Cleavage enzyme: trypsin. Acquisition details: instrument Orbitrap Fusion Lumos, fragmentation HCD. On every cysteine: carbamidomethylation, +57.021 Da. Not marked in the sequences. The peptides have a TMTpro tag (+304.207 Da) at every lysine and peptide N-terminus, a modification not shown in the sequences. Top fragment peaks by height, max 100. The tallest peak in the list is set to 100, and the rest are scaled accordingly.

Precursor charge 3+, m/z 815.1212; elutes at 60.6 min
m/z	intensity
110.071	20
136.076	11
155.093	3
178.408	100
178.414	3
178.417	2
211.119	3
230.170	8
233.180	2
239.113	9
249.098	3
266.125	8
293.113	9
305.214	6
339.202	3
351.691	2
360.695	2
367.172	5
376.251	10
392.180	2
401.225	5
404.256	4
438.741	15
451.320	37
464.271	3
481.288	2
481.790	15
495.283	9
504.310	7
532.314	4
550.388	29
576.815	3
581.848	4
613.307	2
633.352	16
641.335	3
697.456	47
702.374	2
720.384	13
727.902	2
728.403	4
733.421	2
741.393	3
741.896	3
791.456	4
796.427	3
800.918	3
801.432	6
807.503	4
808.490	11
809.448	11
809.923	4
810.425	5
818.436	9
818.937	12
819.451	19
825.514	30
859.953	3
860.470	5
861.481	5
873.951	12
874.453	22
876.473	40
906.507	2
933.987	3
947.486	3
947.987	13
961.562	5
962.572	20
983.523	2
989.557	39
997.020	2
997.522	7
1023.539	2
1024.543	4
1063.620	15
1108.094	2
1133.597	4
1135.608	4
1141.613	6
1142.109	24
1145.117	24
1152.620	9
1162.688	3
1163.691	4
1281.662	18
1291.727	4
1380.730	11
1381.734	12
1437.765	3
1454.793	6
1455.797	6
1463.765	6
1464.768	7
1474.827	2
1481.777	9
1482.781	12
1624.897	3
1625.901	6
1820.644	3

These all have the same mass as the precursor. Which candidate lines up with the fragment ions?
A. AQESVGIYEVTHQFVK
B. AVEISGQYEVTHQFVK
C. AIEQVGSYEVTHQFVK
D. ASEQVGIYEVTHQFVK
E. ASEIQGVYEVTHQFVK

The peptide is AQESVGIYEVTHQFVK (A). In terms of matched b and y ions, the counts are 29 for A, 23 for B, 23 for C, 27 for D and 23 for E.

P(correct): 99%
Peak labels:
697.456	y3
876.473	b6
989.557	b7
451.320	y1
825.514	y4
550.388	y2
874.453	b13(2+)+i
110.071	Imm-H
962.572	y5
819.451	b5
1281.662	b9
633.352	b3
1063.620	y6
481.790	y5(2+)
720.384	b4
1381.734	b10+i
1482.781	b11+i
873.951	b13(2+)
136.076	Imm-Y
808.490	y4-NH3
809.448	p-NH3(3+)
1380.730	b10
376.251	b1
1152.620	b8
293.113	int YE
1481.777	b11
239.113	int TH
266.125	int HQ
1464.768	b11-H2O+i
504.310	b2
1455.797	y9+i
1625.901	y11+i
1463.765	b11-H2O
305.214	intact tag
1454.793	y9
961.562	a7
367.172	int THQ
810.425	b12(2+)+i
807.503	y4-H2O
791.456	a5
532.314	y6(2+)
809.923	b12(2+)
1163.691	y7+i
581.848	y7(2+)
1291.727	y8
1162.688	y7
947.486	b14(2+)
1437.765	y9-NH3
1624.897	y11
800.918	b12-H2O(2+)
211.119	int TH-CO
997.020	b15(2+)
702.374	b4-H2O
392.180	int YEV
727.902	y9(2+)